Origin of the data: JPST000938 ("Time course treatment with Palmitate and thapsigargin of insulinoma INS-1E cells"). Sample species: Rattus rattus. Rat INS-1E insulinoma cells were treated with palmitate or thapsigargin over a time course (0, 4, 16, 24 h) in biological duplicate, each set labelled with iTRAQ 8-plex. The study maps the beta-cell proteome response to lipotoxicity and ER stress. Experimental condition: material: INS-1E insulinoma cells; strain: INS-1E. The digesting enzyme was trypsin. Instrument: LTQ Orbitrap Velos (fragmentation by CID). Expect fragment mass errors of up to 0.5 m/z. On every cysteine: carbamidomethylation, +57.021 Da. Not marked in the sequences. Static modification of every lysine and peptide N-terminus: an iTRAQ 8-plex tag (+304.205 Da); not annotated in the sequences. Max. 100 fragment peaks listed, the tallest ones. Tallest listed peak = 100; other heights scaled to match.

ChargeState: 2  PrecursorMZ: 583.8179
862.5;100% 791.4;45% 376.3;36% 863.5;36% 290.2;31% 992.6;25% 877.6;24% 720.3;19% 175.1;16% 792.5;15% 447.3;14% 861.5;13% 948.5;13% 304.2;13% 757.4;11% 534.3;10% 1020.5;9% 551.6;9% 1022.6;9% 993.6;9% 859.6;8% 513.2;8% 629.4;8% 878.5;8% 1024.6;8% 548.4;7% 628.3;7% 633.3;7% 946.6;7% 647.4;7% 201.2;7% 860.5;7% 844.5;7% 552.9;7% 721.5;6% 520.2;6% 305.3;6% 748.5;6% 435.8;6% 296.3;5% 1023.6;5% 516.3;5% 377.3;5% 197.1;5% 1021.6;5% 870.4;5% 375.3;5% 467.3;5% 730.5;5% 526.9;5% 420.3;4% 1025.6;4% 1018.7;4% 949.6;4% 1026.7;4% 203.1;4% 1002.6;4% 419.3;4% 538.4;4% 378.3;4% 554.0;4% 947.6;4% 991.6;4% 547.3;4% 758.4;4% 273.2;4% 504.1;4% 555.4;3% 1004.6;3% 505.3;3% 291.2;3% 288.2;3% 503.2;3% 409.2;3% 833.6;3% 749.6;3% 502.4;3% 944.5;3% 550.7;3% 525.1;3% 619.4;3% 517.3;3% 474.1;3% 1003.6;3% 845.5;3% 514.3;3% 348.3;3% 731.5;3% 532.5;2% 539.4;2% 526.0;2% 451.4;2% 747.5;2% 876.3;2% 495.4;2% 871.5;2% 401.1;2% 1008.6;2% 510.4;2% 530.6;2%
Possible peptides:
1. AASLTEDR: very high, 99%
Modifications: only the fixed ones | Elemental formula: C41[13C]7H83N14[15N]O18 | Error: -2.8 ppm | Explained intensity: 41% | Precursor neutral mass: 1165.621 Da | Order not shown by the fragments: none
Identified fragments:
175.1 → y_1
273.2 → y_2-NH3
290.2 → y_2
348.3 → a_1
376.3 → b_1
377.3 → b_1 isotope
447.3 → b_2
502.4 → y_4-H2O
503.2 → y_4-NH3
520.2 → y_4
534.3 → b_3
629.4 → b_4-H2O
633.3 → y_5
647.4 → b_4
720.3 → y_6
721.5 → y_6 isotope
730.5 → b_5-H2O
731.5 → b_5-H2O isotope
748.5 → b_5
749.6 → b_5 isotope
791.4 → y_7
792.5 → y_7 isotope
859.6 → b_6-H2O
877.6 → b_6
878.5 → b_6 isotope
992.6 → b_7
993.6 → b_7 isotope